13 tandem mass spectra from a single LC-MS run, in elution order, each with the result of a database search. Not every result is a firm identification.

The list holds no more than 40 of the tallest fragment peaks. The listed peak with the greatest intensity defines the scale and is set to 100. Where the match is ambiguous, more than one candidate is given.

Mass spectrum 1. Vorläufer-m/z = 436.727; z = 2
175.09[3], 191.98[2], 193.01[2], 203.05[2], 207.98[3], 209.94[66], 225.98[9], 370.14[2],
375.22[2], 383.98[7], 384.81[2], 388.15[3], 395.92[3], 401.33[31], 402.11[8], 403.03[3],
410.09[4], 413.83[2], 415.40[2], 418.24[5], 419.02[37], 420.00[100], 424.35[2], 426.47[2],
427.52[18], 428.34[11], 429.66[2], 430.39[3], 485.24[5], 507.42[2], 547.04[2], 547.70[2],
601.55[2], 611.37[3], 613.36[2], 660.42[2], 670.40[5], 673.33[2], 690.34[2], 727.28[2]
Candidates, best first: {"DSGGAPQLK": "very likely"}
Peak assignments:
175.09,a2
370.14,b5-H2O
388.15,b5
427.52,precursor-H2O++
670.40,y7

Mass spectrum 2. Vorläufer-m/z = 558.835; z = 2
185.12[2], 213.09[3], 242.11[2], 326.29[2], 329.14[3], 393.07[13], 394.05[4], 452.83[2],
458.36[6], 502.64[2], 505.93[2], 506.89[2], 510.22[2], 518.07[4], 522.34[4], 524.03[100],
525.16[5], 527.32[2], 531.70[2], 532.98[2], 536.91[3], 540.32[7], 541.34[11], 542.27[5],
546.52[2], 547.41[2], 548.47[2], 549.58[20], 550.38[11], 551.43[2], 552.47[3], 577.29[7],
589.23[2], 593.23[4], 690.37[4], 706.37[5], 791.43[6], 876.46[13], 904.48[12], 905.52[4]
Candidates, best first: {"IVLTISNAASK": "near certain"}
Peak assignments:
185.12,a2
213.09,b2
326.29,b3
452.83,y9++
522.34,b5-H2O
540.32,b5
549.58,precursor-H2O++
577.29,y6
690.37,y7
791.43,y8
904.48,y9
905.52,y9 13C

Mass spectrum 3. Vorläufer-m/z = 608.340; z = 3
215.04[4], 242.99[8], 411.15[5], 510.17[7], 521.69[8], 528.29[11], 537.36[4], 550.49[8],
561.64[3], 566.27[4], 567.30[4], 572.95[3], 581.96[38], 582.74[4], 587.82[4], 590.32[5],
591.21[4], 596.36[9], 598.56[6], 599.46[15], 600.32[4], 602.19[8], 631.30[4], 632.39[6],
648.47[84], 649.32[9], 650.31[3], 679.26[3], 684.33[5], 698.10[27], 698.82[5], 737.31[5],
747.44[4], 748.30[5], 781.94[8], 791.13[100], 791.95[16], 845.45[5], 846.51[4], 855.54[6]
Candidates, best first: {"IESVVPVPLSYHVEVR": "very likely"}
Peak assignments:
242.99,b2
521.69,y14-H2O+++
528.29,b5
550.49,y9++
648.47,y11++
698.10,y12++
747.44,y13++
781.94,y14-H2O++
791.13,y14++
855.54,y15++

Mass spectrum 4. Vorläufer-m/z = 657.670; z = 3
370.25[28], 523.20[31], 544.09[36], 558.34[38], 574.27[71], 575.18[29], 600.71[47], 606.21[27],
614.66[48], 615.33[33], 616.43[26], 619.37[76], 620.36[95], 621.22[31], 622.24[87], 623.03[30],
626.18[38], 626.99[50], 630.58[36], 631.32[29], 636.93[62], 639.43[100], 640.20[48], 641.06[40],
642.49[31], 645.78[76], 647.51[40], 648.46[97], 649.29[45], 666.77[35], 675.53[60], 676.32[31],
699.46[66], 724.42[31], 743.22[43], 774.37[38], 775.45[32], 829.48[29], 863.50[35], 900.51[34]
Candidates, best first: {"IGDNVMIINVDNVQEAAR": "very likely"}
Peak assignments:
558.34,y10++
574.27,y5
575.18,y5 13C
606.21,y11-H2O++ or y11-NH3++
614.66,y11++
699.46,b13++
743.22,b7
863.50,b16++

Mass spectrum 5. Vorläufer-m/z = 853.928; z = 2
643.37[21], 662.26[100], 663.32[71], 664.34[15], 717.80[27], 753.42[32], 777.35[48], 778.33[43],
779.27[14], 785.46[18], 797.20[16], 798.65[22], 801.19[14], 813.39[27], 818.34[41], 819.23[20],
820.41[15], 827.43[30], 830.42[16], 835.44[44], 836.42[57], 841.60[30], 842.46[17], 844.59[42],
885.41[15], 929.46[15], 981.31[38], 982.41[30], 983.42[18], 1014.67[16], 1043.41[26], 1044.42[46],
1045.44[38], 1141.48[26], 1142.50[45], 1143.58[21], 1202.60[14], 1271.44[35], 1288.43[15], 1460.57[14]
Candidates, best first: {"RSGAVSPGC(cam)GGGVYARR": "very likely"}
Peak assignments:
835.44,y8
844.59,precursor-H2O++
929.46,b10
1043.41,b12
1142.50,b13
1143.58,b13 13C
1288.43,b14-NH3

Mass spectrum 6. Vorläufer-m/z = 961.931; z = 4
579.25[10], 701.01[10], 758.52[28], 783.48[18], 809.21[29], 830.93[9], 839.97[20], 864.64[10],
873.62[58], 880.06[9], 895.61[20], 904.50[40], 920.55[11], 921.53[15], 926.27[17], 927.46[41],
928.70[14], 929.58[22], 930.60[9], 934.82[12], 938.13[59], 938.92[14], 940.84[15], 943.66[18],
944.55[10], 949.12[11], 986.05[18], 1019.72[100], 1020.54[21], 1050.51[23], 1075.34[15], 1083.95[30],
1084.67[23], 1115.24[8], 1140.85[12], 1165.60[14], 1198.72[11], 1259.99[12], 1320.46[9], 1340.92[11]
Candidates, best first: {"DKDGEQGDDVFDEDLEYEETDNPELDVKPVYVK": "very likely"}
Peak assignments:
701.01,y12++
758.52,y13++
783.48,b14++
809.21,y14++
839.97,b15++
873.62,y15++
904.50,b16++
938.13,y16++
986.05,b17++
1019.72,y17++
1050.51,b18++
1083.95,y18++
1115.24,b19++
1140.85,y19++
1165.60,b20++
1320.46,y22++

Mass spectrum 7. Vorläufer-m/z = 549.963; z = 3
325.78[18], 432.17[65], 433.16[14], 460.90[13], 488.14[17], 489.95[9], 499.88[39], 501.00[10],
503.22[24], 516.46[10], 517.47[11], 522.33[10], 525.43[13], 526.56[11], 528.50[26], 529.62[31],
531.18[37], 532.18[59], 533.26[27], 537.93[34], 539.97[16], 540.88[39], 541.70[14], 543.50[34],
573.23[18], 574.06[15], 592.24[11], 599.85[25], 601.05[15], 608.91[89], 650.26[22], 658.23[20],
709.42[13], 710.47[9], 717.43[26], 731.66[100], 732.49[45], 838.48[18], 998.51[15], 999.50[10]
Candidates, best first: {"TIETFPPIVFAGEAR": "very likely"}
Peak assignments:
325.78,y6++
432.17,y4
433.16,y4 13C
499.88,b9++
503.22,y5
573.23,b10++
592.24,b5
599.85,b11-H2O++
608.91,b11++
650.26,y6
717.43,y13++
998.51,b9
999.50,b9 13C

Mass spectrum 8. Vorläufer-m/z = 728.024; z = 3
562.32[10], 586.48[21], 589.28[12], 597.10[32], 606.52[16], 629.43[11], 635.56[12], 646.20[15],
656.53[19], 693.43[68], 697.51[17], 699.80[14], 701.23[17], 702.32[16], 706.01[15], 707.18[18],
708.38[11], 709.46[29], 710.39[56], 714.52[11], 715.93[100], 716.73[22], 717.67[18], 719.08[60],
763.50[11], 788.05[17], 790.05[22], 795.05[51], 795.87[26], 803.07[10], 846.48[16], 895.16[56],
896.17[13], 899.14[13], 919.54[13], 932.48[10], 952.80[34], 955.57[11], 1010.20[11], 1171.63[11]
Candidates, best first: {"YDDPLDPAGC(cam)VLDLAAIHAR": "very likely"}
Peak assignments:
597.10,y17+++
635.56,y18+++
701.23,b6-H2O
719.08,b6
790.05,y15++
846.48,y16++
895.16,y17++
952.80,y18++
1010.20,y19++

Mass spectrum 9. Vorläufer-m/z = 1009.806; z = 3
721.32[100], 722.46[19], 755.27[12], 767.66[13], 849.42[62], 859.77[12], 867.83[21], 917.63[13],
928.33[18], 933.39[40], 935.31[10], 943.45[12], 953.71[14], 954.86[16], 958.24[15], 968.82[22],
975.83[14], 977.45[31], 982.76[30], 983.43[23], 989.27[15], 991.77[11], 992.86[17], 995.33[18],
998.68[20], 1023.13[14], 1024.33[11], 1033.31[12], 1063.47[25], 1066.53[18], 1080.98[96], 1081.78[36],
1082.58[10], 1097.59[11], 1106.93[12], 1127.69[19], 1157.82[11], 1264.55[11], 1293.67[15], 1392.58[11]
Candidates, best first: {"AAPGGGGATDAGPEDSFFEMVTLQPGGVYTK": "toss-up"}
Peak assignments:
721.32,y7
722.46,y7 13C
755.27,b10
849.42,y8
867.83,b19++
933.39,b20++
982.76,b21++
1033.31,b22++
1063.47,y10
1080.98,b23-H2O++
1293.67,y12

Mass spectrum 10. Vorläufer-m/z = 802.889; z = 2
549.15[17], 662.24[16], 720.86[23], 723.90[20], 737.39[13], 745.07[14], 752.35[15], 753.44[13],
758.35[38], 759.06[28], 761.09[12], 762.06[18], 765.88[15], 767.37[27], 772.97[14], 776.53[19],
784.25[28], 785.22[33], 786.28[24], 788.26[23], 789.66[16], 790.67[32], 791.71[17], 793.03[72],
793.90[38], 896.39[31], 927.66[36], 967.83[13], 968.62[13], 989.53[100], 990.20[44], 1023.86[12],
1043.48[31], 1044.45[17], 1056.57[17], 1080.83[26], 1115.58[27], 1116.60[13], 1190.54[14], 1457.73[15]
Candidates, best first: {"IGDEFFSFIIEC(cam)K": "very likely"}
Peak assignments:
549.15,y4
662.24,y5
896.39,y7
1043.48,y8
1044.45,y8 13C
1056.57,b9
1190.54,y9

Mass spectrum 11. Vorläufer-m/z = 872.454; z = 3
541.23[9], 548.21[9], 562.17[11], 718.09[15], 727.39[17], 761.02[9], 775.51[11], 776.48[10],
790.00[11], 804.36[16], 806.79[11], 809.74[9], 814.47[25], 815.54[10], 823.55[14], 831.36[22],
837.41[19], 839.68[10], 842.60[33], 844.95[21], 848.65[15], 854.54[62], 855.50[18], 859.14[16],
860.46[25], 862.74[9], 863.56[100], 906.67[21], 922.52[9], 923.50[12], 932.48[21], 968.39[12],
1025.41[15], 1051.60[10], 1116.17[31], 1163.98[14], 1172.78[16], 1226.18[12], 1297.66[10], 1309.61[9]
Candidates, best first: {"YIWIDLGAGPVDYGPALSGEGVLPR": "very likely"}
Peak assignments:
541.23,y5
727.39,y7
761.02,b14++
804.36,b6
809.74,b15++
814.47,y8
815.54,y8 13C
842.60,y17++
844.95,b16++
906.67,y19++
932.48,b8
1116.17,b22++
1172.78,b23++

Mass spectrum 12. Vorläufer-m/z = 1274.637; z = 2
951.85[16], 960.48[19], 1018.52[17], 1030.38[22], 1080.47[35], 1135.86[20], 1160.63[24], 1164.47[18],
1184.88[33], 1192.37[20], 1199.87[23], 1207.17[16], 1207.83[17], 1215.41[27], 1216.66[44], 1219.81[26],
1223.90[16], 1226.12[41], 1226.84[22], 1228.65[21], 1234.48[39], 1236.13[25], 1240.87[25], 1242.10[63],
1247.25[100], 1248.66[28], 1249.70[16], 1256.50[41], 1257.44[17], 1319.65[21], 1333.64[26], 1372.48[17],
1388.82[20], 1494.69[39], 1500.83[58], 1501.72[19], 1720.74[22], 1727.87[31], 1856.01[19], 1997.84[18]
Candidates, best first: {"ITDDFTGAGAVGEVC(cam)QVIGAVVDVR": "very likely"}
Peak assignments:
1030.38,b11-H2O
1234.48,b13
1333.64,b14
1500.83,y14
1501.72,y14 13C
1720.74,b17
1727.87,y17
1856.01,y19

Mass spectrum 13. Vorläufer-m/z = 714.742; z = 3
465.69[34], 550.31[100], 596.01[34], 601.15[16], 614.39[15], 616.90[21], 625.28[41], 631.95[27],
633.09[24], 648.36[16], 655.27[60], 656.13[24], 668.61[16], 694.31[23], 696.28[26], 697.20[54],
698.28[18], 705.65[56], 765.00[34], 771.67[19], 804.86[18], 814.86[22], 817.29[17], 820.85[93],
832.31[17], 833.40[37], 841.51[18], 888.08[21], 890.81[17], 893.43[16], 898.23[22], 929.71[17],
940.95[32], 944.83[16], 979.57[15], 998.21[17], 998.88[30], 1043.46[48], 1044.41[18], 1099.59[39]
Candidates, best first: {"DSHVPILAPLPIGFAVFLVH": "very likely"}
Peak assignments:
465.69,b9++
550.31,y10++
614.39,y5
655.27,y12++
765.00,b15++
814.86,b16++
832.31,y7
833.40,b8
888.08,b17++
944.83,b18++
1043.46,b10
1044.41,b10 13C
1099.59,y10

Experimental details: The proteins underwent trypsin digestion. The method of fragmentation was CID. Fragment masses are of low resolution, good to about 0.5 m/z.